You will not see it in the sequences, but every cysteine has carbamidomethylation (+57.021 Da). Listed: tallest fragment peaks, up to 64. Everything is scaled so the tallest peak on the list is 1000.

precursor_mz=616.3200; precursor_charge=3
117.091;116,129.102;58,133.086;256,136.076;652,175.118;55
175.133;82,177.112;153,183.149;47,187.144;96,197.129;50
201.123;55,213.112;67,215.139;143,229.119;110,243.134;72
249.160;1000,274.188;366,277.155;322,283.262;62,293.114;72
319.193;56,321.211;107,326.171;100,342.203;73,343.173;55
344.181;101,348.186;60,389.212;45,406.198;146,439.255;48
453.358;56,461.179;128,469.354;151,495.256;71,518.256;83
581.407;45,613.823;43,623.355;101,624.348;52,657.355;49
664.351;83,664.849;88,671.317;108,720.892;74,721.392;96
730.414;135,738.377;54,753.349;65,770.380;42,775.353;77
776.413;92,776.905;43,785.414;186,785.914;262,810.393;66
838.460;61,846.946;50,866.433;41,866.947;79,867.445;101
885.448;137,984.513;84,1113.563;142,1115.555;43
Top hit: LYEITIEVFDKFSNK isolated at M+1 (90%)
Theoretical neutral mass: 1844.9560 Da
Bond coverage: 12 of 14
Organism: Homo sapiens
Residues the ladder does not order: S13-K15
Fragment matches: 129.102 y1-H2O, 136.076 imm(Y), 187.144 internal IT-CO, 197.129 internal IT-H2O, 201.123 internal EV-CO, 215.139 internal IT, 229.119 internal EV, 243.134 internal EI, 249.160 a2, 277.155 b2, 293.114 internal YE, 326.171 internal EIT-H2O, 342.203 internal IEV, 344.181 internal EIT, 348.186 y3, 406.198 b3, 495.256 y4, 613.823 y10++, 623.355 y5, 664.351 y11++, 664.849 y11++ iso1, 720.892 y12++, 721.392 y12++ iso1, 738.377 y6, 776.413 y13-H2O++, 776.905 y13-NH3++, 785.414 y13++, 785.914 y13++ iso1, 866.947 y14++, 867.445 y7-H2O, 885.448 y7, 984.513 y8, 1113.563 y9

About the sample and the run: The biological source of the sample is Homo sapiens. Digestion enzyme: trypsin. Ion dissociation was performed by HCD.